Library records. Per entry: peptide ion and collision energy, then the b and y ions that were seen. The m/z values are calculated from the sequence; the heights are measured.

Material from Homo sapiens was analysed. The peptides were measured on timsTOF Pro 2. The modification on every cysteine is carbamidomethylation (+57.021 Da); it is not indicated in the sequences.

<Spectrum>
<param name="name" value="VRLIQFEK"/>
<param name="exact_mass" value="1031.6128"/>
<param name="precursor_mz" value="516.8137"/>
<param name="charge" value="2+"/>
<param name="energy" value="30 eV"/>
<mz>369.2609 423.2238 482.3449 551.2824 610.4035 664.3665 757.4719 777.4505 886.5145 933.5516</mz>
<rel_int>259 420 403 109 999 142 338 169 206 127</rel_int>
<ion>"b3" "y3" "b4" "y4" "b5" "y5" "b6" "y6" "b7" "y7"</ion>
</Spectrum>

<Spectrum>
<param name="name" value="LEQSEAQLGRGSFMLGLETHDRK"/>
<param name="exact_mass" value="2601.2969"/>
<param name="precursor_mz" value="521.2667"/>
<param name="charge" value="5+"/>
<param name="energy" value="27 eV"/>
<mz>243.1339 303.2139 449.7407 478.2514 534.7935 555.2997 587.2672 600.3137 628.8151 656.3475 658.3043 702.3493 717.3639 785.3900 899.4469 955.4955 956.4683 1199.6201</mz>
<rel_int>396 726 545 999 818 661 850 246 558 545 525 661 623 460 376 383 564 889</rel_int>
<ion>"b2" "y2" "y7 2+" "y8 2+" "y9 2+" "y4" "b5" "y10 2+" "b12 2+" "y5" "b6" "b13 2+" "y12 2+" "y6" "b8" "y8" "b9" "y10"</ion>
</Spectrum>

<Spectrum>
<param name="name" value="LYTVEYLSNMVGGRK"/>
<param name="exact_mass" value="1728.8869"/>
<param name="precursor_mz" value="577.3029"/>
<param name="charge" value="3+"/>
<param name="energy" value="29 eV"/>
<mz>277.1547 324.1865 360.2354 378.2024 381.2080 417.2568 424.7240 477.2708 481.2660 516.3253 562.7977 606.3134 627.3190 647.3657 676.8532 727.3770 761.4087 769.3767 792.3979 808.9087 848.4407 882.4608 961.5248 1124.5881 1253.6307</mz>
<rel_int>406 233 14 231 159 250 157 123 111 411 343 274 204 88 510 999 195 64 75 526 410 94 366 161 81</rel_int>
<ion>"b2" "y6 2+" "y3" "b3" "y7 2+" "y4" "y8 2+" "b4" "y9 2+" "y5" "y10 2+" "b5" "y11 2+" "y6" "y12 2+" "y13 2+" "y7" "b6" "b14 2+" "y14 2+" "y8" "b7" "y9" "y10" "y11"</ion>
</Spectrum>

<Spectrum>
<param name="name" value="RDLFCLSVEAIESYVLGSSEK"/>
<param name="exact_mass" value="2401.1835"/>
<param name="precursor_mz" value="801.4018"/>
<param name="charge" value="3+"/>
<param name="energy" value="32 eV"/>
<mz>403.2049 446.7209 496.2551 507.2409 549.7693 560.7764 596.2950 620.3250 652.8370 692.3185 706.3512 717.3583 719.3934 760.8743 805.4025 882.4567 891.9402 969.4888 991.5030 1098.5314 1120.5455 1191.5826 1304.6667 1510.7635</mz>
<rel_int>75 901 721 481 804 729 909 691 586 143 683 729 954 894 969 931 999 98 601 511 646 376 511 233</rel_int>
<ion>"b6 2+" "b7 2+" "b8 2+" "y5" "y10 2+" "b9 2+" "b10 2+" "y6" "b11 2+" "b5" "y13 2+" "b12 2+" "y7" "b13 2+" "b6" "y8" "b15 2+" "y9" "b8" "y10" "b9" "b10" "b11" "y14"</ion>
</Spectrum>

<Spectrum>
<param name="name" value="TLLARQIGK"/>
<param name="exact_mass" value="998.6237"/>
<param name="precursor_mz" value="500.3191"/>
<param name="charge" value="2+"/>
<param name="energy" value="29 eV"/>
<mz>204.1343 215.1390 317.2183 328.2231 399.2602 445.2769 555.3613 601.3780 672.4152 683.4199 785.4992 796.5040 853.5254 898.5833</mz>
<rel_int>438 134 173 250 148 161 428 274 460 205 999 534 280 247</rel_int>
<ion>"y2" "b2" "y3" "b3" "b4" "y4" "b5" "y5" "y6" "b6" "y7" "b7" "b8" "y8"</ion>
</Spectrum>

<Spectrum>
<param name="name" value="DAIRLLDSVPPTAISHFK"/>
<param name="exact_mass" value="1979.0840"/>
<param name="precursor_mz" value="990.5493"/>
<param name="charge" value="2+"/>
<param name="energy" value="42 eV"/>
<mz>294.1812 431.2401 518.2722 702.3933 797.4516 900.4938 983.5520 997.5466 1349.7423 1462.8264</mz>
<rel_int>826 586 547 605 836 682 999 778 86 183</rel_int>
<ion>"y2" "y3" "y4" "y6" "b7" "y8" "b9" "y9" "b13" "b14"</ion>
</Spectrum>

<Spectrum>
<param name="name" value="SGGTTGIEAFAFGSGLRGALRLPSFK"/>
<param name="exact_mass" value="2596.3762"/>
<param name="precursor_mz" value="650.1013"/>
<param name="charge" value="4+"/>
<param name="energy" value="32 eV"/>
<mz>381.2133 461.1991 574.2831 701.4199 703.3257 729.9306 747.4512 774.3629 803.4648 838.9834 912.5176 948.0361 992.4684 1004.0240 1012.5574 1139.5367 1152.6084</mz>
<rel_int>388 361 522 442 304 496 365 238 565 826 638 999 323 423 492 273 177</rel_int>
<ion>"y3" "b6" "b7" "y13 2+" "b8" "y14 2+" "y6" "b9" "y15 2+" "y16 2+" "y17 2+" "y18 2+" "b11" "b21 2+" "y19 2+" "b12" "b24 2+"</ion>
</Spectrum>

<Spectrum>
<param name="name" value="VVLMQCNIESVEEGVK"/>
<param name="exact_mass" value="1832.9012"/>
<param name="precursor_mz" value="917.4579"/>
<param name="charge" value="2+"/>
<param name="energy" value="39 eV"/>
<mz>312.2282 432.2453 443.2686 561.2878 571.3272 731.3579 747.3883 845.4008 876.4309 958.4849 989.5150 1087.5275 1103.5579 1263.5885 1391.6471 1531.7131</mz>
<rel_int>571 362 274 461 373 247 999 49 472 428 335 263 587 467 307 55</rel_int>
<ion>"b3" "y4" "b4" "y5" "b5" "b6" "y7" "b7" "y8" "b8" "y9" "b9" "y10" "y11" "y12" "b13"</ion>
</Spectrum>

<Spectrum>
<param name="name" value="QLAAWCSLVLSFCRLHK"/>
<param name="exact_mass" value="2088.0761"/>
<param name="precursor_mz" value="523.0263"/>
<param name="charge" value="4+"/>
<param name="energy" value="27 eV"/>
<mz>284.1717 313.1870 384.2242 474.2476 530.7897 553.3569 570.3035 580.3239 636.8659 680.3819 713.3875 730.3341 760.3972 817.3661 860.4559 930.4502 947.4880 1060.5720 1142.6027 1159.6405</mz>
<rel_int>334 213 299 294 557 210 104 737 475 999 158 274 247 141 274 208 349 134 22 156</rel_int>
<ion>"y2" "b3" "b4" "y7 2+" "y8 2+" "y4" "b5" "y9 2+" "y10 2+" "y11 2+" "y5" "b6" "y12 2+" "b7" "y6" "b8" "y7" "y8" "b10" "y9"</ion>
</Spectrum>

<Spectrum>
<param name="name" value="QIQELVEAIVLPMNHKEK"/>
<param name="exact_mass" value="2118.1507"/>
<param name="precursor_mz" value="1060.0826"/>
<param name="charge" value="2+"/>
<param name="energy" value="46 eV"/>
<mz>612.3351 883.4454 911.4833 996.5295 1024.5674 1095.5979 1208.6820 1279.7191</mz>
<rel_int>588 210 161 717 524 419 395 999</rel_int>
<ion>"b5" "y7" "b8" "y8" "b9" "y9" "y10" "y11"</ion>
</Spectrum>

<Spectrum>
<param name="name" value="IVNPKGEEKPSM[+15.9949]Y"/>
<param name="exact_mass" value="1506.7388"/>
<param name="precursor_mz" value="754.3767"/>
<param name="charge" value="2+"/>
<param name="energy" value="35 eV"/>
<mz>327.2027 513.2014 609.3719 641.2963 738.4145 956.4030 995.5520 1084.4979 1181.5507</mz>
<rel_int>425 999 336 255 187 463 327 302 196</rel_int>
<ion>"b3" "y4" "b6" "y5" "b7" "y8" "b9" "y9" "y10"</ion>
</Spectrum>

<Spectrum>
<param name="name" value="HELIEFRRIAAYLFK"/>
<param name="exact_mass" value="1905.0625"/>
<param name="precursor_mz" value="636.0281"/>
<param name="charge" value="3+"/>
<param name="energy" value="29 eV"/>
<mz>267.1088 380.1928 407.2653 493.2769 541.2987 569.3482 570.3286 622.3195 641.3657 642.8824 668.8779 707.4037 712.4028 750.4095 763.9457 806.9515 820.4878 880.4858 885.0091 981.5880</mz>
<rel_int>448 519 328 436 408 476 124 332 224 292 468 344 523 436 324 999 627 388 412 304</rel_int>
<ion>"b2" "b3" "y3" "b4" "b8 2+" "y9 2+" "y4" "b5" "y5" "y10 2+" "b11 2+" "y11 2+" "y6" "b12 2+" "y12 2+" "b13 2+" "y13 2+" "b14 2+" "y14 2+" "y8"</ion>
</Spectrum>

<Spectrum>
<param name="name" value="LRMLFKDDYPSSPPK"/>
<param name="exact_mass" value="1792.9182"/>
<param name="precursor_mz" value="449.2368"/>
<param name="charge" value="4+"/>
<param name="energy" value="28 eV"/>
<mz>244.1656 270.1924 331.1964 341.2183 395.2438 428.2504 452.7573 510.2708 514.3170 515.2824 612.3351 661.3854 789.4804 904.5073 1019.5342</mz>
<rel_int>395 739 270 999 494 265 317 250 427 359 213 838 453 401 421</rel_int>
<ion>"y2" "b2" "b5 2+" "y3" "b6 2+" "y4" "b7 2+" "b8 2+" "b4" "y5" "y6" "b5" "b6" "b7" "b8"</ion>
</Spectrum>